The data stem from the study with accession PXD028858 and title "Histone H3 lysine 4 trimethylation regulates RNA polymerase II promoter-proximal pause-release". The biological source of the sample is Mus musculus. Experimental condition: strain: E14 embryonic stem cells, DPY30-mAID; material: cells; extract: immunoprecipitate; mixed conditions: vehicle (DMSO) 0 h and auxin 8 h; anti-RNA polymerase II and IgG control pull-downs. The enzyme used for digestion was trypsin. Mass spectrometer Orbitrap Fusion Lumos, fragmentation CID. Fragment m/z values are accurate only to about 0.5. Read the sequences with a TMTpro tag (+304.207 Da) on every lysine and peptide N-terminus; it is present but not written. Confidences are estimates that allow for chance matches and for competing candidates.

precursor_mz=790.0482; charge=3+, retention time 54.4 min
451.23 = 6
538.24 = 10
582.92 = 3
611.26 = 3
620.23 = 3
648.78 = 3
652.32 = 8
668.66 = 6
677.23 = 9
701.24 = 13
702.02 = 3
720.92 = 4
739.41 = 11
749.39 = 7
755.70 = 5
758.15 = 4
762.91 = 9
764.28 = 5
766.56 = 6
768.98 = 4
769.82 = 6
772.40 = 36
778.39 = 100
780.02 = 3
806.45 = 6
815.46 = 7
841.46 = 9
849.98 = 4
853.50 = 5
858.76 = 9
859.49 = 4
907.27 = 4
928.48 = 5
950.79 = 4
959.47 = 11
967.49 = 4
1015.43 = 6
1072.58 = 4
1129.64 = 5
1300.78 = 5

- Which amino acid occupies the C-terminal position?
  K (lysine).

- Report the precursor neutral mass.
  2367.123 Da, calculated as (m/z − 1.00728) × 3.

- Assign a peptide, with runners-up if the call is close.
  1) SGGSTM[Oxidation]SSGGGNTNNSNSK: 99%

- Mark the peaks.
  701.24 is b13++; 739.41 is y4; 959.47 is b18++; 538.24 is y2; 677.23 is y11++; 858.76 is b16++; 841.46 is b6; 652.32 is y3; 815.46 is b15++; 749.39 is b14-H2O++; 451.23 is y1; 806.45 is b15-H2O++; 1015.43 is b8; 928.48 is b7; 853.50 is y5; 764.28 is y13++; 1129.64 is b10; 720.92 is y12++; 849.98 is b16-H2O++; 967.49 is y6; 1072.58 is b9; 648.78 is y10++; 620.23 is y9++